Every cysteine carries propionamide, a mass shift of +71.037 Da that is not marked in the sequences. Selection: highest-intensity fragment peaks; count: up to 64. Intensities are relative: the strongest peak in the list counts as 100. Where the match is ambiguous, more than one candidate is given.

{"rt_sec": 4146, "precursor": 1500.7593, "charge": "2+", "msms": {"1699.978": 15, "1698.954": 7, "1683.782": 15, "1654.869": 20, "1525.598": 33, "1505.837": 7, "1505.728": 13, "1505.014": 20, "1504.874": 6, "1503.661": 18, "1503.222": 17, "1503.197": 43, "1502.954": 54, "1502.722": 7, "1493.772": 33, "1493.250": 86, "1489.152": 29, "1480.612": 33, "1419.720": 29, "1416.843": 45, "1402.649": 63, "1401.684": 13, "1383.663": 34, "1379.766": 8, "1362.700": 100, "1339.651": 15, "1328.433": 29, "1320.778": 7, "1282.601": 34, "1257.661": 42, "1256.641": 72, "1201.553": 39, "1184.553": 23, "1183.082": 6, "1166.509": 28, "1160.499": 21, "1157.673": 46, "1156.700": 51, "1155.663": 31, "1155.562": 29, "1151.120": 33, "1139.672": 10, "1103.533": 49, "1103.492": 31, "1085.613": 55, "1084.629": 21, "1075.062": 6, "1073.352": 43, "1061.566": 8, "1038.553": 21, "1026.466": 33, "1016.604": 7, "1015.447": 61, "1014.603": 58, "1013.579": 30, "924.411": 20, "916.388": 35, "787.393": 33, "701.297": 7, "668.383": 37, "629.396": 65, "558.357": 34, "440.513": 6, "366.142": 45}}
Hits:
- YNPNPDQSVSVTVTTNQAAPSSIALVQAK: 90%
Mods: none; Monoisotopic mass: 2999.5200 Da; Intensity explained: 20%; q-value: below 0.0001; Source protein: Ephrin type-A receptor 4 (EPHA4, P54764); Position in protein: 422-450; Species: Homo sapiens; Observed mass: 2999.504 Da
Peak annotations: 558.357 -> y5+, 629.396 -> y6+ +A, 1013.579 -> y10+, 1084.629 -> y11+ +A, 1155.663 -> y12+ +A, 1698.954 -> y17+, 701.297 -> b6+, 916.388 -> b8+ +QS, 1015.447 -> b9+ +V, 1201.553 -> b11+ +SV, 1401.684 -> b13+ +TV, 1502.722 -> b14+ +T, 1379.766 -> y14-H2O+, 1383.663 -> b13-H2O+

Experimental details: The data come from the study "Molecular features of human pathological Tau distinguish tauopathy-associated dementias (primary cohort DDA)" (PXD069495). Derived from Homo sapiens. Conditions of this sample: material: cerebral cortex; clinical group: chronic traumatic encephalopathy; extract: sarkosyl-insoluble fraction. Digestion: trypsin. Acquired on timsTOF Pro.